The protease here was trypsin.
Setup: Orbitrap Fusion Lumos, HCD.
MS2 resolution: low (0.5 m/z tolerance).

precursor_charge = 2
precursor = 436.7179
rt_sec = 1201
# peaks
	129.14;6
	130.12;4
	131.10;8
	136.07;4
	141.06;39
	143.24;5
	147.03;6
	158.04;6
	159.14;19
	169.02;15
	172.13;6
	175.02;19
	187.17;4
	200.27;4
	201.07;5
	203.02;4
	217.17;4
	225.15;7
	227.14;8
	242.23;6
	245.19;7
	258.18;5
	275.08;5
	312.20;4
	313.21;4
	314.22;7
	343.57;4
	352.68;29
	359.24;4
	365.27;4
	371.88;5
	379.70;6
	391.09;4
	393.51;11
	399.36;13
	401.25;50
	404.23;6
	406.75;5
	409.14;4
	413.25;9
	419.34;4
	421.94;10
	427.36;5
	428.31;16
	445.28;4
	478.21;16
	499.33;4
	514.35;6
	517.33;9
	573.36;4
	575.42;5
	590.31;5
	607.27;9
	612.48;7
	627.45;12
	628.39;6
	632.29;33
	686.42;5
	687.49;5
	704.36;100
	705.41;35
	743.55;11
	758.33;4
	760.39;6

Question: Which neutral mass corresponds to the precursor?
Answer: 871.421 Da, the result of (m/z minus 1.00728) times 2.

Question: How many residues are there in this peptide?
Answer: 8 amino acid residues.

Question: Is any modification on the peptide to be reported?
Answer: No reportable modification.

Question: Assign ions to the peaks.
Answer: [(175.02, "y1"), (391.09, "y3"), (478.21, "y4"), (607.27, "y5"), (704.36, "y6"), (352.68, "y6^2"), (401.25, "y7^2"), (169.02, "b2"), (158.04, "y1-NH3"), (590.31, "y5-NH3"), (141.06, "a2"), (705.41, "y6 isotope")]

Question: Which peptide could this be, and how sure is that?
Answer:
  APPESLCR, firm, 99%

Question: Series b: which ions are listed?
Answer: b2.

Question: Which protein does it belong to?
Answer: N(G),N(G)-dimethylarginine dimethylaminohydrolase 1 (Ddah1, Q9CWS0), residues 20 to 27.